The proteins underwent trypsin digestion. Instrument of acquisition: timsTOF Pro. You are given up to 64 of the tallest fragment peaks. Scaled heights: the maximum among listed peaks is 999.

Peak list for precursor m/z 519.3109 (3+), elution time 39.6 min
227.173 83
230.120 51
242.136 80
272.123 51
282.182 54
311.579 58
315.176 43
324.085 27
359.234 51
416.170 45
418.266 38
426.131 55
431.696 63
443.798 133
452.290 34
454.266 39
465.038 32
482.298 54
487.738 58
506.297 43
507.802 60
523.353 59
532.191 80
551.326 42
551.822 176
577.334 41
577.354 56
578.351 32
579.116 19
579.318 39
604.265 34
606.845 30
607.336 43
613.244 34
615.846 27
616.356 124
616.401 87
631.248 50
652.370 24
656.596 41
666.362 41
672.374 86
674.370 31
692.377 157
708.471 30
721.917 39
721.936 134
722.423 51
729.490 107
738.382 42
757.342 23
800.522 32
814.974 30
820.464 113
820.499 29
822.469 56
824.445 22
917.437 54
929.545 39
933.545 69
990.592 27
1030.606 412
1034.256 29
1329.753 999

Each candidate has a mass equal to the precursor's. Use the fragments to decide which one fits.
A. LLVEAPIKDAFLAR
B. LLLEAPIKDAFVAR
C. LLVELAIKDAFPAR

It is A, LLVEAPIKDAFLAR. b and y ions matched to peaks: 11 for A, 3 for B and 5 for C.

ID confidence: 0.99
Fragment assignments: [(227.173, "b2"), (282.182, "API internal"), (359.234, "y3"), (454.266, "PIKD internal"), (551.326, "y10 2+"), (577.354, "y5"), (606.845, "y11-H2O 2+"), (607.336, "y11-NH3 2+"), (615.846, "y11 2+"), (672.374, "PIKDAF internal"), (674.370, "y6-H2O"), (692.377, "y6"), (721.917, "y13 2+"), (722.423, "y13 2+ isotope"), (820.464, "y7"), (933.545, "y8"), (1030.606, "y9"), (1329.753, "y12")]